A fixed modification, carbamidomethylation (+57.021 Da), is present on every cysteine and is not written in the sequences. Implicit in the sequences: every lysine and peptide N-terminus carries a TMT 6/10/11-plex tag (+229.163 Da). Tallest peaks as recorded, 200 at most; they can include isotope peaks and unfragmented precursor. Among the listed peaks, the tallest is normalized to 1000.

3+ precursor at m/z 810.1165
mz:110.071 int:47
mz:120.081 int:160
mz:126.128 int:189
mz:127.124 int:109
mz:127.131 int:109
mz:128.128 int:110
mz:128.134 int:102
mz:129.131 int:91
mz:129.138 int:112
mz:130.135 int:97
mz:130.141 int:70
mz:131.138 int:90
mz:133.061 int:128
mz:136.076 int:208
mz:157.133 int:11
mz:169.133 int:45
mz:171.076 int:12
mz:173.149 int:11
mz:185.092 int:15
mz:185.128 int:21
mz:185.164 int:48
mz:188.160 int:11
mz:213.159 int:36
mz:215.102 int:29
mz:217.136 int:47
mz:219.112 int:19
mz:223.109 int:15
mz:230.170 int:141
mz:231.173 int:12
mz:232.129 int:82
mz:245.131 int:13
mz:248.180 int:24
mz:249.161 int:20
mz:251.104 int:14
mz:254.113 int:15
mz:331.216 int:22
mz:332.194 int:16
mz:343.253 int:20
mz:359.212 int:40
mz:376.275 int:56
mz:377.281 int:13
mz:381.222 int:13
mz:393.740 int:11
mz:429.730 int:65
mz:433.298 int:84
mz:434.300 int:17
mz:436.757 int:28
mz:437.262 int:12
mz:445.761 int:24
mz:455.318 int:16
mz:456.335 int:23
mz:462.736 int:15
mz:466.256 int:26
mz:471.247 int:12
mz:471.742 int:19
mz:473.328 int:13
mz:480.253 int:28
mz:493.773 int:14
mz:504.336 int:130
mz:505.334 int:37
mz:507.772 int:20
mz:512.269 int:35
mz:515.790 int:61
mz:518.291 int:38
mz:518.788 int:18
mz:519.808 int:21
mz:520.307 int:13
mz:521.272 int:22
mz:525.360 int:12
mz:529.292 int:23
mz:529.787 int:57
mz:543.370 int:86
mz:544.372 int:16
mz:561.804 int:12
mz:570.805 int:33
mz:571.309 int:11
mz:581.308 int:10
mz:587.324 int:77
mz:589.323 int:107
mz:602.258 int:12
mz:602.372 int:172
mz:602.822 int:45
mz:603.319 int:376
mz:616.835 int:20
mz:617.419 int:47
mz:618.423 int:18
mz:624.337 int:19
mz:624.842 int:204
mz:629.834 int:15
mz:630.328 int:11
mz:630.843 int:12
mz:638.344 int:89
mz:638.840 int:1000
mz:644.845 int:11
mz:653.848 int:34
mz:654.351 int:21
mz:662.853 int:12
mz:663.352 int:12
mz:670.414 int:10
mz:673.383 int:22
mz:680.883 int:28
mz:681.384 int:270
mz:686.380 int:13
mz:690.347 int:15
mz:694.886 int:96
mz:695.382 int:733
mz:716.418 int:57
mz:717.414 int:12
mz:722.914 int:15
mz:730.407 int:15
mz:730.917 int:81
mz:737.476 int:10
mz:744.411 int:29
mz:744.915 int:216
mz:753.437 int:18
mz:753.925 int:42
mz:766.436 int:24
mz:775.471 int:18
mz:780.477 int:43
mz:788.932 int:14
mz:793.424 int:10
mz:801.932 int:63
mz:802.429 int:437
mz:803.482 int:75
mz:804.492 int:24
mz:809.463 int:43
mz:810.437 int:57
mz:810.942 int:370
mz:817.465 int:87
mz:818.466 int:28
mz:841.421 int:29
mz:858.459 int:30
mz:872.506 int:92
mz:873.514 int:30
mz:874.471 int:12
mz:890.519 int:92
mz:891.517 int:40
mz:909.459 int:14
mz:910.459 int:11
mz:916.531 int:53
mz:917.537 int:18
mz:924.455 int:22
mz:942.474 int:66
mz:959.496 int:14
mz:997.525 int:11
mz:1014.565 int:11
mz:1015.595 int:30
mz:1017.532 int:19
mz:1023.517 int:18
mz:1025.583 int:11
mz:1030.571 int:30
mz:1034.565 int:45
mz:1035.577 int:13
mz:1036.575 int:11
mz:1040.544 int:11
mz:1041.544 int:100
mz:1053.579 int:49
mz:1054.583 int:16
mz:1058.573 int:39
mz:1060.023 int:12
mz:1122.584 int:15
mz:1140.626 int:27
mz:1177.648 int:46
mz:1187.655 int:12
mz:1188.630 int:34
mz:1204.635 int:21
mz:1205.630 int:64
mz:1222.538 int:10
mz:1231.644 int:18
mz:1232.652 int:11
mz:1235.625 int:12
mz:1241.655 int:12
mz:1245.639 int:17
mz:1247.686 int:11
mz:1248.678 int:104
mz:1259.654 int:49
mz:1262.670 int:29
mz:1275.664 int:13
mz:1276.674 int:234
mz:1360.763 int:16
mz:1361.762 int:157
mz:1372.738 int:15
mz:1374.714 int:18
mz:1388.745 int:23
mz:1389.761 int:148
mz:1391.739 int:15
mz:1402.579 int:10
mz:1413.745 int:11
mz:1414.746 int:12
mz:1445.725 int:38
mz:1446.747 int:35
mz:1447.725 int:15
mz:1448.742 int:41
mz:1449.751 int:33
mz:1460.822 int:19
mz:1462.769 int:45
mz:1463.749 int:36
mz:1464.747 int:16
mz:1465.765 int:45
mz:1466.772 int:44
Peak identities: 126.13 -> reporter ion, 127.12 -> reporter ion, 127.13 -> reporter ion, 128.13 -> reporter ion, 128.13 -> reporter ion, 129.13 -> reporter ion, 129.14 -> reporter ion, 130.14 -> reporter ion, 130.14 -> reporter ion, 131.14 -> reporter ion, 136.08 -> Y immonium, 230.17 -> whole tag, 231.17 -> whole tag 13C, 343.25 -> b1, 456.34 -> b2, 525.36 -> b3-H2O, 543.37 -> b3, 544.37 -> b3 13C, 602.37 -> y3, 716.42 -> y4, 803.48 -> b5, 804.49 -> b5 13C, 817.47 -> y5, 818.47 -> y5 13C, 872.51 -> b6-H2O, 873.51 -> b6-H2O 13C, 890.52 -> b6, 891.52 -> b6 13C, 916.53 -> y6, 917.54 -> y6 13C, 1015.60 -> y7, 1025.58 -> a7, 1053.58 -> b7, 1054.58 -> b7 13C, 1122.58 -> b8-H2O, 1140.63 -> b8, 1241.66 -> b9, 1413.75 -> b11, 1414.75 -> b11 13C
Likeliest peptide: LLSPYSYSTTAVVTNPKE
Reliability: fairly high
PTMs: only the fixed ones | Chemical formula: C105[13C]8H180N22[15N]2O34 | Calculated mass: 2427.3303 Da | Precursor error: -1.1 ppm

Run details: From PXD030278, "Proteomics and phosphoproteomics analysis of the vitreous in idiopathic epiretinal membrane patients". The sample derives from Homo sapiens. The study characterizes the vitreous proteome and phosphoproteome of patients with idiopathic epiretinal membrane, compared with patients with idiopathic macular hole as controls, to find fibrosis-related biomarkers and therapeutic targets. Samples were TMT-labelled and pooled, with parallel reaction monitoring used for verification. Sample details: material: vitreous humor. Peptides were produced with trypsin as the protease. Measured on Orbitrap Exploris 480 (HCD).